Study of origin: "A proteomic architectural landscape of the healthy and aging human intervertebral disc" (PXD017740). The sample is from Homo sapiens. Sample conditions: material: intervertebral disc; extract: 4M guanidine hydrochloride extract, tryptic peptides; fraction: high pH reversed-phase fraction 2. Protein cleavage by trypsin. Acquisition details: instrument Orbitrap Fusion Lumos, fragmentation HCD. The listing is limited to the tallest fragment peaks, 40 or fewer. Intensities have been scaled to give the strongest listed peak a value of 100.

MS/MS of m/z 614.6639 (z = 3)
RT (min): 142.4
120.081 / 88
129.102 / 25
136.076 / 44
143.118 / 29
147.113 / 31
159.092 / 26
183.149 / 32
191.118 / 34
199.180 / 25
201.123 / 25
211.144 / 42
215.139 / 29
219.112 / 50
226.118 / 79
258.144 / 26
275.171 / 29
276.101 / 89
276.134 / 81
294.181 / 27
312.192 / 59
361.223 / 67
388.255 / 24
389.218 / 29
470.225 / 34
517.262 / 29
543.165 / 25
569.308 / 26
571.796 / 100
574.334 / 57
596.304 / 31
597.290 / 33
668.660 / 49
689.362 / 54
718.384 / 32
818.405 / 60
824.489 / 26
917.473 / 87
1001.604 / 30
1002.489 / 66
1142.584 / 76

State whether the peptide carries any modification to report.
No, none to report.

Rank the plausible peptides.
FAGIPLTPQVEDWIQK
Confidence: confident, 99%

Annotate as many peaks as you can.
imm(F) 120.081; y(1)-H2O 129.102; y(1) 147.113; imm(W) 159.092; IP-CO internal 183.149; a(2) 191.118; IP internal 211.144; LT internal 215.139; b(2) 219.112; PQ internal 226.118; y(2)-NH3 258.144; y(2) 275.171; b(3) 276.134; PLT-H2O internal 294.181; PLT internal 312.192; a(4) 361.223; y(3) 388.255; b(4) 389.218; y(9)^2 571.796; y(4) 574.334; y(5) 689.362; y(12)-H2O^2 718.384; y(6) 818.405; y(7) 917.473; y(9) 1142.584

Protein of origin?
Carbohydrate sulfotransferase 3 (CHST3, Q7LGC8), residues 388 to 403.

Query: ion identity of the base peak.
What appears at m/z 571.796 is y(9)^2, namely the last 9 residues (PQVEDWIQK), charge 2+.